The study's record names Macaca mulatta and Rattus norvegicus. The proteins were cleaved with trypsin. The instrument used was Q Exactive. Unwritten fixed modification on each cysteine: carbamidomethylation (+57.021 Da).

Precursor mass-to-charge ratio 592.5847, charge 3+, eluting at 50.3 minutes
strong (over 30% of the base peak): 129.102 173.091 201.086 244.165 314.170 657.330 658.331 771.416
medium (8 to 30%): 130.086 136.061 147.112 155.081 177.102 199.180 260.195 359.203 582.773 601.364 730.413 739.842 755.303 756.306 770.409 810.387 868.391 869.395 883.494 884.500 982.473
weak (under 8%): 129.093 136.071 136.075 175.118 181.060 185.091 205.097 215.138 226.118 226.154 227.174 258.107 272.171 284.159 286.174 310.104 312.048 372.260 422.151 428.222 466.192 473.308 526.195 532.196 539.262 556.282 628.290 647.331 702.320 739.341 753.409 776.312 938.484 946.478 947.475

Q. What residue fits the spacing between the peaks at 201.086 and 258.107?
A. The difference is 57.021, which corresponds to glycine (G), residue mass 57.021.

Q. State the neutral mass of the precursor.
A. 1774.732 Da = 3 × (m/z − 1.00728).

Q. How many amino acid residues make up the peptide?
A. 16 residues.

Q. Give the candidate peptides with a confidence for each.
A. AEGFES[Phospho]ESEEGATKPK 90%; or AEGFESES[Phospho]EEGATKPK 10%

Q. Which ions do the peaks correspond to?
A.
  147.112 y(1) +K
  244.165 y(2) +P
  372.260 y(3) +K
  473.308 y(4) +T
  601.364 y(6) +GA
  730.413 y(7) +E
  946.478 y(9) +SE
  201.086 b(2) +AE
  258.107 b(3) +G
  129.102 y(1)-H2O
  130.086 y(1)-NH3
  226.154 y(2)-H2O
  739.341 y(14)-H3PO4^2
  173.091 a(2)
  739.842 y(14)-H3PO4^2+i